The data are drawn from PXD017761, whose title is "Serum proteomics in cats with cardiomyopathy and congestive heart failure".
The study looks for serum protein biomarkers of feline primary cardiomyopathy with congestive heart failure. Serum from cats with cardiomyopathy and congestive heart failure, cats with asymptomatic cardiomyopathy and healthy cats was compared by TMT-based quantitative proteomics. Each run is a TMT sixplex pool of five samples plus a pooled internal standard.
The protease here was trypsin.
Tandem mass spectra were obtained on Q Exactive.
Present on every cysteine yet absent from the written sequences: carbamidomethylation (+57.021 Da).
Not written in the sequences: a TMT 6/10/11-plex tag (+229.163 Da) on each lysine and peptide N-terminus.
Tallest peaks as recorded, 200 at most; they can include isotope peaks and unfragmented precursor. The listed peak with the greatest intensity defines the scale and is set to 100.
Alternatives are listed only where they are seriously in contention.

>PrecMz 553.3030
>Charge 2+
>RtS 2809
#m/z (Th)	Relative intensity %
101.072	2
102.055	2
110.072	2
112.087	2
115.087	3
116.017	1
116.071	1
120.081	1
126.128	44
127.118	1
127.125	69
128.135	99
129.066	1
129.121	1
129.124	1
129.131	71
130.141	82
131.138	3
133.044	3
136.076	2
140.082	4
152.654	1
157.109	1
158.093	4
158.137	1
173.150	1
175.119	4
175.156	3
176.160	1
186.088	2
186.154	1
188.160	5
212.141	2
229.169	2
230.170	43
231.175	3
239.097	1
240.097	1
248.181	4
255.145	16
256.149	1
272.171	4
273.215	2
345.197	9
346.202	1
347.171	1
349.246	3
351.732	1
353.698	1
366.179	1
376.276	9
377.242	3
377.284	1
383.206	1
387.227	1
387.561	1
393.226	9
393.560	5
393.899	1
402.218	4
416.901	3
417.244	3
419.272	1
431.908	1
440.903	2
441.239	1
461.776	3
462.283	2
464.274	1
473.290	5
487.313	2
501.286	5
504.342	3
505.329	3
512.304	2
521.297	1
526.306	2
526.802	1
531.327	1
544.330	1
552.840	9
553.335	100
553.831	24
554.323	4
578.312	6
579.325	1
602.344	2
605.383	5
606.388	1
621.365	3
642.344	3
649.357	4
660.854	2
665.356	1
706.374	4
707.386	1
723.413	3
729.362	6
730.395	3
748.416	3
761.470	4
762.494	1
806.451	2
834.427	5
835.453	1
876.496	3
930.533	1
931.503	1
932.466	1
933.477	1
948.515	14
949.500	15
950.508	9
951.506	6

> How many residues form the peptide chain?
Residues: 9.

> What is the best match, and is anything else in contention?
FSGGAGQPR
P(correct): 99%

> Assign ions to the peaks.
101.072 → Imm-Q
112.087 → Imm-R-NH3
120.081 → Imm-F
126.128 → reporter ion
127.125 → reporter ion
128.135 → reporter ion
129.131 → reporter ion
130.141 → reporter ion
131.138 → reporter ion
157.109 → y_1-H2O
158.093 → y_1-NH3
175.119 → y_1
186.088 → internal GGA
230.170 → whole tag
231.175 → whole tag iso1
255.145 → y_2-NH3
256.149 → y_2-NH3 iso1
272.171 → y_2
349.246 → a_1
377.242 → b_1
383.206 → y_3-NH3
464.274 → b_2
521.297 → b_3
578.312 → b_4
642.344 → y_7
649.357 → b_5
706.374 → b_6
729.362 → y_8
834.427 → b_7
931.503 → b_8

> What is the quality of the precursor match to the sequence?
Theory gives m/z 553.3012; the error is then +3.2 ppm.

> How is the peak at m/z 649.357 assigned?
Peak m/z 649.357 -> b_5: the first 5 residues (FSGGA), charge 1+.

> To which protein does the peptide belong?
SMB domain-containing protein (VTN, A0ABI8A335), residues 316 to 324.